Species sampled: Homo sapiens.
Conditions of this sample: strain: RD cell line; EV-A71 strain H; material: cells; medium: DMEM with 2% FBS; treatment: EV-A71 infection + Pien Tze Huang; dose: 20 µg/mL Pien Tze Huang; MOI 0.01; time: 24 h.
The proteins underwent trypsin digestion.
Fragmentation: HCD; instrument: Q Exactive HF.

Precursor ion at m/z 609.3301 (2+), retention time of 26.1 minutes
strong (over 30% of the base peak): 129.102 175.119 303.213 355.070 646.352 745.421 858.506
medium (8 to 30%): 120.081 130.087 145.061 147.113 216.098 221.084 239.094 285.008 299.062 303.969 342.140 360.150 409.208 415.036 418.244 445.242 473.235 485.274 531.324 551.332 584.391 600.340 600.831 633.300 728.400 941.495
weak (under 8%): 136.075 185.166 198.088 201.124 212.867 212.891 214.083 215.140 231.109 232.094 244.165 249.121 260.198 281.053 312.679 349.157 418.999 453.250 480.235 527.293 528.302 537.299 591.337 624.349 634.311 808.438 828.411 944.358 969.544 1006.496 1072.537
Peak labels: 175.119 = y1, 303.213 = y2, 418.244 = y3, 531.324 = y4, 646.352 = y5, 745.421 = y6, 858.506 = y7, 537.299 = y9 2+, 145.061 = b2, 232.094 = b3, 360.150 = b4, 473.235 = b5, 728.400 = y6-NH3, 969.544 = y8-NH3, 485.274 = y8-NH3 2+, 528.302 = y9-H2O 2+, 214.083 = b3-H2O, 342.140 = b4-H2O, 445.242 = a5, 198.088 = int. SQ-H2O, 216.098 = int. SQ
Likeliest peptide: SGSQIVDIDKR [99%]
PTMs: none; Molecular formula: C50H88N16O19; Calculated mass: 1216.6412 Da; Precursor mass error: +3.7 ppm; Share of listed intensity explained: 46%; Bonds covered: 9 of 10; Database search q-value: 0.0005; Source protein: Gamma-aminobutyric acid receptor-associated protein-like 2 (GABARAPL2, P60520)